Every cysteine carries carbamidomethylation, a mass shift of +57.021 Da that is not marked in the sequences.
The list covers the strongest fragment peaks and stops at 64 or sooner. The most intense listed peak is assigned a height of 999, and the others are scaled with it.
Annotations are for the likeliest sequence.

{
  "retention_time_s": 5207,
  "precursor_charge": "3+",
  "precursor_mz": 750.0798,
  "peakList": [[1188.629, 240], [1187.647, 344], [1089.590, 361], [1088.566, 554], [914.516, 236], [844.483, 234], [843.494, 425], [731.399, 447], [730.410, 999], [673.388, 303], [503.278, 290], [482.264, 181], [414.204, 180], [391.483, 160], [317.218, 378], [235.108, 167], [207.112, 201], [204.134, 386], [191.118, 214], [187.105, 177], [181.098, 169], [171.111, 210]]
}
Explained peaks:
204.13 y2
317.22 y3
503.28 y5
673.39 y7
730.41 y8
843.49 y9
914.52 y10
235.11 b2
1088.57 b10
1187.65 b11
187.11 y2-NH3
207.11 a2
171.11 internal-IG
Best candidate: AYTLKPEEVGVFAIGGLGEIGK
ID confidence: highly likely
Mods: none | Chemical formula: C104H166N24O31 | Calculated mass: 2247.2151 Da | Precursor error: +1.1 ppm | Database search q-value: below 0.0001 | Protein: Ribonuclease J (rnj, A0A0H2UN05) | Residues: 2-23 | Neutral mass: 2247.218 Da | Order taken from the database: A1-Y2, T3-G10, G16-L17, G18-E19, G21-K22

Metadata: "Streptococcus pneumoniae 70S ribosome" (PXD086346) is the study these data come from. Sample origin: Streptococcus pneumoniae TIGR4. Proteolysis: trypsin. The data come from Q Exactive HF.